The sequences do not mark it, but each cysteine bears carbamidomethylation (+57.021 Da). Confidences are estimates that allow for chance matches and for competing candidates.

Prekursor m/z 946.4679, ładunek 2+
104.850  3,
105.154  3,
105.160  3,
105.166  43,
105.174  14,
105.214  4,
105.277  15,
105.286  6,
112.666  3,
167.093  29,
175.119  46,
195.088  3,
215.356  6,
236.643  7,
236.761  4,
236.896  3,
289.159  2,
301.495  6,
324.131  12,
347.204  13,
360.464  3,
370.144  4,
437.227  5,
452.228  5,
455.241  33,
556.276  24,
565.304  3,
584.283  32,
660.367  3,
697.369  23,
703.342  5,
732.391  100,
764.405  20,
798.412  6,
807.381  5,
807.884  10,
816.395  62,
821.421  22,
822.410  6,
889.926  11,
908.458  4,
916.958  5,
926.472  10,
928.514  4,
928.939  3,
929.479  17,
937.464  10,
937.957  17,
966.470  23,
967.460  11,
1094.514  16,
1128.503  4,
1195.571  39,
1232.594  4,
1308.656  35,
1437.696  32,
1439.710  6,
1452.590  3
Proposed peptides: no peptide assigned

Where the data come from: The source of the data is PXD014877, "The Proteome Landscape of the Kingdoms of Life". Conditions of this sample: organism: Gallus gallus; fraction: high-pH fraction 7. The protein sample was treated with trypsin for digestion. Fragmentation by HCD; spectra measured on Q Exactive.